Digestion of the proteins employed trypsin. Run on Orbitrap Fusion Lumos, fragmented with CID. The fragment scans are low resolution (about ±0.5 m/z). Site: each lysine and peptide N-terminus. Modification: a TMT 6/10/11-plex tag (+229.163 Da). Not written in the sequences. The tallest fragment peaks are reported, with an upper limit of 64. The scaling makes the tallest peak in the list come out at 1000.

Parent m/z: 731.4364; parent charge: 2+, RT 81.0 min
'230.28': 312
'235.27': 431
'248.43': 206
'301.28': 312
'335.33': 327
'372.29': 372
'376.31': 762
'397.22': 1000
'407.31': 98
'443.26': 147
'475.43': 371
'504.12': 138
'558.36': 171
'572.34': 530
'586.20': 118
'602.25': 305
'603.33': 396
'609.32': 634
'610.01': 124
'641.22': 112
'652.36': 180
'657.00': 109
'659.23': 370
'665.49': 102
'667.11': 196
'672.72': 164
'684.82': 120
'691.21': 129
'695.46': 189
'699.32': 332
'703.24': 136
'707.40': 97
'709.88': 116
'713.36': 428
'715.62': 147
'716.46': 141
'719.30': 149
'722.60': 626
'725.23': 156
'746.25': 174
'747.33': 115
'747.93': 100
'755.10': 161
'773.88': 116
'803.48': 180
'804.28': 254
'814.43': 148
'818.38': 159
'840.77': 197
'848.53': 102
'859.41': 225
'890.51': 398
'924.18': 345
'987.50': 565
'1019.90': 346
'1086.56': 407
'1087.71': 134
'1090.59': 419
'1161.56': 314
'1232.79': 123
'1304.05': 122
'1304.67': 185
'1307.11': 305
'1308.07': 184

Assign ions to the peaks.
y1 = 376.31, y2 = 475.43, y3 = 603.33, y5 = 803.48, y6 = 890.51, y8 = 1090.59, y9 = 1161.56, b1 = 301.28, b2 = 372.29, b3 = 443.26, b4 = 572.34, b5 = 659.23, b6 = 746.25, b7 = 859.41, b8 = 987.50, b9 = 1086.56, b5-H2O = 641.22, precursor-H2O^2+ = 722.60, b9 13C = 1087.71

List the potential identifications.
AAAESSIQVK
Match probability: 0.99
Alternative assignments: none found